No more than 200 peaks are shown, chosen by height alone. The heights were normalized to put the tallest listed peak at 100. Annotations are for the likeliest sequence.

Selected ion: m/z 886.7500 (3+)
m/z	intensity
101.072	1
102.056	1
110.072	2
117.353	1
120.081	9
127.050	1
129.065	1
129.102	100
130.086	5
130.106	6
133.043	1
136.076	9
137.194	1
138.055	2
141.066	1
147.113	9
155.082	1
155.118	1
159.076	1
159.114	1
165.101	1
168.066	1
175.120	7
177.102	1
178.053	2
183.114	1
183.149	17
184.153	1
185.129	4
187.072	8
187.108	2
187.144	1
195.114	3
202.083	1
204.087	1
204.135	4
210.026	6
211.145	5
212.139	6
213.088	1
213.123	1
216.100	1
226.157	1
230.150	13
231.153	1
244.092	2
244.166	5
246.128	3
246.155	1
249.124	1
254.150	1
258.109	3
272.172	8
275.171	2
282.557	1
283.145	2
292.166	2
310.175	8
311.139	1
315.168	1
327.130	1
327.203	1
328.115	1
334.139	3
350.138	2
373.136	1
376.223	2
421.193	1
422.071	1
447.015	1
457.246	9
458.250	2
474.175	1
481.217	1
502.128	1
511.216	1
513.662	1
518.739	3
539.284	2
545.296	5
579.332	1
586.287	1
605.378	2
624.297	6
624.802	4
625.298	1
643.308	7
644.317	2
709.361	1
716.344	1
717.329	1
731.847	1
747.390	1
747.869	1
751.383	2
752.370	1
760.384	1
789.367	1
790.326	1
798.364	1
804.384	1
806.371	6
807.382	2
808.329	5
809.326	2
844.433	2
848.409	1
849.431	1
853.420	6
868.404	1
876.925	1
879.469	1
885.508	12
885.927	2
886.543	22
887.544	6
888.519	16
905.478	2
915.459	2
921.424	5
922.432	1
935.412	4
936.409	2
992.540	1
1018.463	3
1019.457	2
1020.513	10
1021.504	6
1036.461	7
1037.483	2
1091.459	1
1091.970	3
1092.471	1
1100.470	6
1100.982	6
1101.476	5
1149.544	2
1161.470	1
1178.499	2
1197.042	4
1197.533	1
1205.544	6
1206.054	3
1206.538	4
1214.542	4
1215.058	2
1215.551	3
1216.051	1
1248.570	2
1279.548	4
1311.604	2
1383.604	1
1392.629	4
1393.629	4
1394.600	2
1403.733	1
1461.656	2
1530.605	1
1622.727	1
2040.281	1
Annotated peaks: 147.113 y1; 310.175 y2; 457.246 y3; 586.287 y4; 643.308 y5; 806.371 y6; 935.412 y7; 1178.499 y9; 1279.548 y10; 1392.629 y11; 129.102 y1-H2O; 130.086 y1-NH3; 292.166 y2-H2O; 1161.470 y9-NH3; 183.114 b3-NH3(2+); 853.420 b14-H2O(2+); 102.056 imm E; 120.081 imm F; 136.076 imm Y; 130.106 y1-H2O isotope; 458.250 y3 isotope; 644.317 y5 isotope; 936.409 y7 isotope; 1393.629 y11 isotope
Leading candidate: (carb)-KPIWTRNPDDITNEEYGEFYK
ID confidence: firm
Mods: carbamylation on the N-terminus; Monoisotopic mass: 2657.2398 Da; Bond coverage: 10 of 20; Source protein: Heat shock protein HSP 90-alpha (HSP90AA1, P07900); Protein positions: 294-314; Stretches of unproven order: K1-D10, N13-E14

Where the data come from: Species: Homo sapiens. Sample details: material: ejaculated spermatozoa. Note that fragmentation was by HCD.